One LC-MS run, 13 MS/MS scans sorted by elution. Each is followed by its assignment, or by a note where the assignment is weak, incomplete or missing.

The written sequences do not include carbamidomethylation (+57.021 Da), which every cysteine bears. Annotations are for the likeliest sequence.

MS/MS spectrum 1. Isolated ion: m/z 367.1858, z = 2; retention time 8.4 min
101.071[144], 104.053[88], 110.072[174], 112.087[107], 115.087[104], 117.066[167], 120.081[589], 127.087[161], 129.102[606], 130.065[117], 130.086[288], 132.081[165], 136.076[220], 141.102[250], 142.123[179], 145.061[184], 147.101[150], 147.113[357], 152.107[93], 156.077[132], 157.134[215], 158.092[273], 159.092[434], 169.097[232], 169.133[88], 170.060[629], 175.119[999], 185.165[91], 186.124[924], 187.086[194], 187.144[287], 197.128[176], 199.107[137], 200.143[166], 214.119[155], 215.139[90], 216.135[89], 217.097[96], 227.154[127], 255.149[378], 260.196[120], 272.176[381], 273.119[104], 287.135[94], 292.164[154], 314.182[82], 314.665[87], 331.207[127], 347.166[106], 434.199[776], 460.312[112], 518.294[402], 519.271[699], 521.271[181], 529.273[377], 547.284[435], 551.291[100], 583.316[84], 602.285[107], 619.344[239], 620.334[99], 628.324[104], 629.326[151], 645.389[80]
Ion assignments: no assignments
Candidates, best first: no peptide assigned
Measured neutral mass: 732.357 Da

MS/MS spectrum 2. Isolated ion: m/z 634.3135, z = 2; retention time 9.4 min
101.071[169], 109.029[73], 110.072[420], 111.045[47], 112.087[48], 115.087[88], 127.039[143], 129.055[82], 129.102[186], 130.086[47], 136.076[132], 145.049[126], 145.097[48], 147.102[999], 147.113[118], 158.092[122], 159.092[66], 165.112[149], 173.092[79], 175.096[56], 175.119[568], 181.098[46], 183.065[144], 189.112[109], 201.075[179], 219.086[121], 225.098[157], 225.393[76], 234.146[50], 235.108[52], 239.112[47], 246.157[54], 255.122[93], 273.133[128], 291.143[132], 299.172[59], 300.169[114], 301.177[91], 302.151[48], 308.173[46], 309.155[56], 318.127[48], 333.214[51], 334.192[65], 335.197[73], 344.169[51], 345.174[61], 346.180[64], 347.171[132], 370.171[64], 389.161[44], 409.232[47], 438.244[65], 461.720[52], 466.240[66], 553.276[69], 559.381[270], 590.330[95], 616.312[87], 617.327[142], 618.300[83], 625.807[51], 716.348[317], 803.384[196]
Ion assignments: no assignments
Candidates, best first: not identified
Measured neutral mass: 1266.612 Da

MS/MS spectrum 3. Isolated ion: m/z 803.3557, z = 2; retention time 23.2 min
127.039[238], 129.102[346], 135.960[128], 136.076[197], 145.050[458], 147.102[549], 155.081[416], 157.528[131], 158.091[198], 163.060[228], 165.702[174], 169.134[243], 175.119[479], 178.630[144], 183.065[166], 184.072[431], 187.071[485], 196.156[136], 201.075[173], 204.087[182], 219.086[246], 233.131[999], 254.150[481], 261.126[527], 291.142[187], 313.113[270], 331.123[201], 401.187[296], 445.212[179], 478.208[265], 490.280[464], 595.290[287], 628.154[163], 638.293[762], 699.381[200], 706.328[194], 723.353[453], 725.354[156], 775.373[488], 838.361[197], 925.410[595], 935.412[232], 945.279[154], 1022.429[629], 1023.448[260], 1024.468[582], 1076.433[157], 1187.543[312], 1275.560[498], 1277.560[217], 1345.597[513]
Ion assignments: 478.208 = y4, 775.373 = y7 +PTV, 935.412 = y8 +C, 1022.429 = y9 +S, 1275.560 = y12 +PGV, 638.293 = y12++, 331.123 = b4, 129.102 = y1-H2O, 184.072 = b3-H2O, 313.113 = b4-H2O, 254.150 = int(PGV)
Candidates, best first:
1. GSGEPGVSCPTVCGNK, strong
Modified residues: only the fixed ones
Elemental formula: C63H104N20O25S2
Share of listed intensity explained: 28%
Taxon: Chlamydomonas reinhardtii
Measured neutral mass: 1604.697 Da
Probable co-eluting peptide: M[Oxidation]LGTYVSDQPHADR, charge 2, m/z 803.37; its peaks: 175.119 = y1, 261.126 = b2, 595.290 = y5, 723.353 = y6, 925.410 = y8, 1187.543 = y10

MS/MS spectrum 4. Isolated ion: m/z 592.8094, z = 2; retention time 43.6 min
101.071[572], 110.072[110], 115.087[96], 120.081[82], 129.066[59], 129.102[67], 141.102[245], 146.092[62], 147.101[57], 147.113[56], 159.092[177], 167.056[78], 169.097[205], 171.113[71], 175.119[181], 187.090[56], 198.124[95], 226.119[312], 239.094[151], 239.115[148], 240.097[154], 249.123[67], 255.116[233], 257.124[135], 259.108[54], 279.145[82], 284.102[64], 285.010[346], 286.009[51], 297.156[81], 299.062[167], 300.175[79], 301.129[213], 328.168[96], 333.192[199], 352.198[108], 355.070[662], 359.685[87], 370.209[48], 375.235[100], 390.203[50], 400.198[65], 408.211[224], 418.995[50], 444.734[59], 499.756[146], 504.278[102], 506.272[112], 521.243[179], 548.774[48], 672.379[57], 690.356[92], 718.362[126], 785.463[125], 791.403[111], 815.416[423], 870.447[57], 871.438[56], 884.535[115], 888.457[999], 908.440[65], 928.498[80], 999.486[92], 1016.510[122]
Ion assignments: 175.119 = y1 +R, 375.235 = y3 +TV, 504.278 = y4 +E, 690.356 = y5 +W, 791.403 = y6 +T, 888.457 = y7 +P, 444.734 = y7++, 1016.510 = y8 +Q, 169.097 = b2 +AP, 297.156 = b3 +Q, 870.447 = y7-H2O, 871.438 = y7-NH3, 999.486 = y8-NH3, 499.756 = y8-H2O++, 548.774 = y9-NH3++, 279.145 = b3-H2O, 141.102 = a2, 101.071 = Q immonium, 159.092 = W immonium
Candidates, best first:
1. APQPTWETVR, very strong
Modified residues: none
Elemental formula: C53H81N15O16
Share of listed intensity explained: 37%
Measured neutral mass: 1183.604 Da

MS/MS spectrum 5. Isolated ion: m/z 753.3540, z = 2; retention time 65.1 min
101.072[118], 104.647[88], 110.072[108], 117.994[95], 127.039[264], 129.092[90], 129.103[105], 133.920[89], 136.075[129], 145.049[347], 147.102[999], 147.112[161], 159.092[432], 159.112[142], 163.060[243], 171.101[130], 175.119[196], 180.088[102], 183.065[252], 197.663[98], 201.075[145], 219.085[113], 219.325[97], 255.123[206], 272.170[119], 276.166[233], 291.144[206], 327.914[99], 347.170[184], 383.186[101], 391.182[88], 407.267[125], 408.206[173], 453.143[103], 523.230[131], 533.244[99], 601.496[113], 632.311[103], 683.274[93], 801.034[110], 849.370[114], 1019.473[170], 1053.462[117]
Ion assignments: no assignments
Candidates, best first: unknown
Measured neutral mass: 1504.693 Da

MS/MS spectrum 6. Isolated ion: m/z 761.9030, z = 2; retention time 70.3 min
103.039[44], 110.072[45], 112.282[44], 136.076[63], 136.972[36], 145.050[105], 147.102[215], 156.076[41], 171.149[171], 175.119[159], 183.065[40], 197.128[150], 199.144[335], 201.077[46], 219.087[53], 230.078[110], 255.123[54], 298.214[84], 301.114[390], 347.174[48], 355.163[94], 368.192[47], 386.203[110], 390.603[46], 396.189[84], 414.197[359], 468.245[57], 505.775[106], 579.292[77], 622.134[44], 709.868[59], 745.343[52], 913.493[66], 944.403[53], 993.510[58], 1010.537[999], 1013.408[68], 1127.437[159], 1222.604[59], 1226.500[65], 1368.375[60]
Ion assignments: 175.119 = y1 +R, 913.493 = y9, 1010.537 = y10 +P, 505.775 = y10++, 230.078 = b3 +DGG, 301.114 = b4 +A, 414.197 = b5 +L, 993.510 = y10-NH3, 396.189 = b5-H2O, 386.203 = a5, 197.128 = int(VP), 110.072 = H immonium
Candidates, best first:
1. DGGALVPGSALSVSHR, strong
Modified residues: none
Elemental formula: C64H107N21O22
Share of listed intensity explained: 53%
Taxon: Chlamydomonas reinhardtii
Measured neutral mass: 1521.791 Da

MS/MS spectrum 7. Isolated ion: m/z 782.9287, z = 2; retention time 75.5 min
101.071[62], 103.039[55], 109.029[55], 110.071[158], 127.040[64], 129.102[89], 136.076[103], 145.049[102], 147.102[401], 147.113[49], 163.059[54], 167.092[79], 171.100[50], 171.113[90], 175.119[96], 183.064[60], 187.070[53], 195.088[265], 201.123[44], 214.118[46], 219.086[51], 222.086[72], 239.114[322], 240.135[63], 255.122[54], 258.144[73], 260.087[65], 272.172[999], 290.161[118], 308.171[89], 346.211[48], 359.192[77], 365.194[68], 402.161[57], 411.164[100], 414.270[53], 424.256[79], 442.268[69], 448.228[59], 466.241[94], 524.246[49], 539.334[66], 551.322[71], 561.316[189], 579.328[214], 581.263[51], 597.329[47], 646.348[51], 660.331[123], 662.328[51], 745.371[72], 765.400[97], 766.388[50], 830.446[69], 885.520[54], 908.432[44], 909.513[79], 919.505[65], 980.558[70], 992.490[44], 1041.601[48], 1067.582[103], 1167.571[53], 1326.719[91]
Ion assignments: 147.113 = y1 +K, 346.211 = y3 +AQ, 885.520 = y9, 1041.601 = y11 +GV, 1326.719 = y14 +GDI, 239.114 = b2 +TH, 411.164 = b4 +GD, 524.246 = b5 +I, 581.263 = b6 +G, 129.102 = y1-H2O, 258.144 = y2-NH3, 662.328 = b7-H2O, 101.071 = Q immonium, 110.071 = H immonium
Candidates, best first:
1. THGDIGVGLAALNAQK, strong
Modified residues: none
Elemental formula: C67H113N21O22
Share of listed intensity explained: 19%
Taxon: Chlamydomonas reinhardtii
Measured neutral mass: 1563.843 Da

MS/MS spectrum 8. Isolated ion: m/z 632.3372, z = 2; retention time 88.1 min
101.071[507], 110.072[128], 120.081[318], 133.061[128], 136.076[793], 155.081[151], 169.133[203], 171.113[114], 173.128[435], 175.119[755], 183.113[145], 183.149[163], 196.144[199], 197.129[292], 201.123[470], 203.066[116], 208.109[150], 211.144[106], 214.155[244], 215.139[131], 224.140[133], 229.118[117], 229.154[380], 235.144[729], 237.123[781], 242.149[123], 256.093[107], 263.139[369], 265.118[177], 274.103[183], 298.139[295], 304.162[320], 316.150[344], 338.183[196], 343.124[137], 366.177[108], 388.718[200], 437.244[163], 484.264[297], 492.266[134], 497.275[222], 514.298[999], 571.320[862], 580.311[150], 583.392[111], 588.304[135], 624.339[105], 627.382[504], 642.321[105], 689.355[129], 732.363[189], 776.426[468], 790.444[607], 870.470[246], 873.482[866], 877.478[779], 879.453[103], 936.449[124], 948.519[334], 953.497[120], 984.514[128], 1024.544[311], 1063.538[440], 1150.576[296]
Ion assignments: 175.119 = y1 +R, 304.162 = y2 +E, 514.298 = y4 +PL, 627.382 = y5 +L, 790.444 = y6 +Y, 877.478 = y7 +S, 948.519 = y8 +A, 1063.538 = y9 +D, 1150.576 = y10 +S, 201.123 = b2 +LS, 316.150 = b3 +D, 497.275 = y4-NH3, 183.113 = b2-H2O, 298.139 = b3-H2O, 732.363 = b7-H2O, 173.128 = a2, 183.149 = int(LP-CO), 203.066 = int(SD), 211.144 = int(LP), 256.093 = int(SDA-H2O), 274.103 = int(SDA), 136.076 = Y immonium
Candidates, best first:
1. LSDASYLPLER, very strong
Modified residues: none
Elemental formula: C56H90N14O19
Share of listed intensity explained: 45%
Taxon: Chlamydomonas reinhardtii
Measured neutral mass: 1262.660 Da

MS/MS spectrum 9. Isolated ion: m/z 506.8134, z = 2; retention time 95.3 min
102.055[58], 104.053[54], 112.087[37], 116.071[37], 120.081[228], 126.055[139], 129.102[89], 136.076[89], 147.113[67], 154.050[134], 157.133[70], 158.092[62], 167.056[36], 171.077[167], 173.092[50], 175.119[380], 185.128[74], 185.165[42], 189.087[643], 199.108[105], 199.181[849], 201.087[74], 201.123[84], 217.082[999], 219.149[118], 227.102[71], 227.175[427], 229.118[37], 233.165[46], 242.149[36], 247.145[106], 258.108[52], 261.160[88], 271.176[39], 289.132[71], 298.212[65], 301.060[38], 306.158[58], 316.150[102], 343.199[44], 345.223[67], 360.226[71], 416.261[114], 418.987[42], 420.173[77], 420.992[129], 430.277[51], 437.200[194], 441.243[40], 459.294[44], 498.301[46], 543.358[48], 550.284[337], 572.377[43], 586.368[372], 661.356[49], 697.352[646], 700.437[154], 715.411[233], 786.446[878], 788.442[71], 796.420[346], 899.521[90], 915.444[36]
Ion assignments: 175.119 = y1 +R, 345.223 = y3 +GL, 416.261 = y4 +A, 586.368 = y6 +GL, 715.411 = y7 +E, 786.446 = y8 +A, 227.175 = b2 +LL, 298.212 = b3 +A, 158.092 = y1-NH3, 271.176 = y2-NH3, 199.181 = a2, 498.301 = p-NH3++, 242.149 = int(GLA), 258.108 = int(AEG), 102.055 = E immonium, 112.087 = R-NH3 immonium
Candidates, best first:
1. LLAEGLAGLR, very strong
Modified residues: none
Elemental formula: C45H81N13O13
Share of listed intensity explained: 37%
Taxon: Chlamydomonas reinhardtii
Measured neutral mass: 1011.612 Da
Probable co-eluting peptide: SEVFLMMR, charge 2, m/z 506.75; its peaks: 217.082 = b2, 306.158 = y2, 316.150 = b3, 437.200 = y3, 550.284 = y4, 697.352 = y5, 796.420 = y6

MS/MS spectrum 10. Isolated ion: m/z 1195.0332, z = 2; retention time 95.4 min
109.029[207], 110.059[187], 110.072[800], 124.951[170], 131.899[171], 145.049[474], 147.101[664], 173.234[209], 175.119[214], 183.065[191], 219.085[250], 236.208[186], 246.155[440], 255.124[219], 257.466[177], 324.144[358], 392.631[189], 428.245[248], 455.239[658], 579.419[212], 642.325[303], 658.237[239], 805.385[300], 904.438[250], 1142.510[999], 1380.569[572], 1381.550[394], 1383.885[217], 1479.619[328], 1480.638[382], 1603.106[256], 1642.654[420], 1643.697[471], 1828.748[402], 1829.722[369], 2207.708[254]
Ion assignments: no assignments
Candidates, best first: not identified
Measured neutral mass: 2388.052 Da

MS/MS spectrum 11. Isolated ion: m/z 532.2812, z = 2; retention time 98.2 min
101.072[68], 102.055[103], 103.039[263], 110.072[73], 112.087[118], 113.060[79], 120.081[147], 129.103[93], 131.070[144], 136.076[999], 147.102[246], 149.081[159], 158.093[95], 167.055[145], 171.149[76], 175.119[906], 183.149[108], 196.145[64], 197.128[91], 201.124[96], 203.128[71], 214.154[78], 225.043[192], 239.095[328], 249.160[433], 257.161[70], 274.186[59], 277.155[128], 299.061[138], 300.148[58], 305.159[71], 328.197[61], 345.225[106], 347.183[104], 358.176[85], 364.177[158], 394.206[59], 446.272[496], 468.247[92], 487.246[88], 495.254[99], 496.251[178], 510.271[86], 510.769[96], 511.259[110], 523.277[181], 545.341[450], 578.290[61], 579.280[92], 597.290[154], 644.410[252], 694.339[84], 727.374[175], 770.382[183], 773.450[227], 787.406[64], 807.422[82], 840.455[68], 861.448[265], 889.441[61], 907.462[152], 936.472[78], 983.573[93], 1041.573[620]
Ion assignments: no assignments
Candidates, best first: unidentified
Measured neutral mass: 1062.548 Da
Some peaks fit a peptide that may have been co-isolated: QLDKEPLEVVTAVR, charge 3, m/z 532.97; its peaks: 175.119 = y1, 274.186 = y2, 345.225 = y3, 446.272 = y4, 545.341 = y5, 644.410 = y6, 773.450 = y7

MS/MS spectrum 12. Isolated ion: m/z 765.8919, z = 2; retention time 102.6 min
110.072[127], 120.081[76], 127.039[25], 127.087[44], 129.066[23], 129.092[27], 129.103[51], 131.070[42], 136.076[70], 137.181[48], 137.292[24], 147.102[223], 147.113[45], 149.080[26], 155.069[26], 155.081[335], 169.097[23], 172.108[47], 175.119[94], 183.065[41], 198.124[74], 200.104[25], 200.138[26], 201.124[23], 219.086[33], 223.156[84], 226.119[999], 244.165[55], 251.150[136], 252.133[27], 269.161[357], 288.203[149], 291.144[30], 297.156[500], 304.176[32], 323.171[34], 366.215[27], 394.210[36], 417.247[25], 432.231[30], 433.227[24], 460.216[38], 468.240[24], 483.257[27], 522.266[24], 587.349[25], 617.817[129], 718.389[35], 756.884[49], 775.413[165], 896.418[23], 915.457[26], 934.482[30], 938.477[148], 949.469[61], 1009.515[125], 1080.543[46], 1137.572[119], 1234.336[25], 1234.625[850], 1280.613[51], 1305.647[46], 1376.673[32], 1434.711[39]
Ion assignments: no assignments
Candidates, best first: unassigned
Measured neutral mass: 1529.769 Da

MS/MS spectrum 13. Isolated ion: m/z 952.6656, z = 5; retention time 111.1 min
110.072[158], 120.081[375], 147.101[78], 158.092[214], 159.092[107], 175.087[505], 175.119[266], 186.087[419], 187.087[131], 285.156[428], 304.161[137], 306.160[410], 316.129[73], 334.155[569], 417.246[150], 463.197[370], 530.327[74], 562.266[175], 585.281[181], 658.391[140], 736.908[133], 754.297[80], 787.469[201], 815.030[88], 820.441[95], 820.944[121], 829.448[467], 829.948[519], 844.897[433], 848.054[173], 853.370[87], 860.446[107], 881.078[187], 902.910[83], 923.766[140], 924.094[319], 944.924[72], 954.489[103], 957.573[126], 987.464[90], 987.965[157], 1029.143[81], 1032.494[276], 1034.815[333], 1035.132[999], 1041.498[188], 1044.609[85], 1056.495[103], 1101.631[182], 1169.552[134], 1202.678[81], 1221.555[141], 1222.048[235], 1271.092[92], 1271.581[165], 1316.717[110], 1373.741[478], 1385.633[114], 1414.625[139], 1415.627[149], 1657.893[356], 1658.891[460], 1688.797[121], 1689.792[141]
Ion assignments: no assignments
Candidates, best first: unidentified
Measured neutral mass: 4758.292 Da

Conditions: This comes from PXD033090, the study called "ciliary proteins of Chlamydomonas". The specimen is from Chlamydomonas reinhardtii. The study asks how different transition zone proteins control the protein composition of cilia in Chlamydomonas reinhardtii. Cilia were isolated from wild type and three transition zone mutants (tctn1, cep290, nphp4) and profiled by label-free proteomics. The sample was digested using trypsin. Mass spectrometer Q Exactive HF, fragmentation HCD.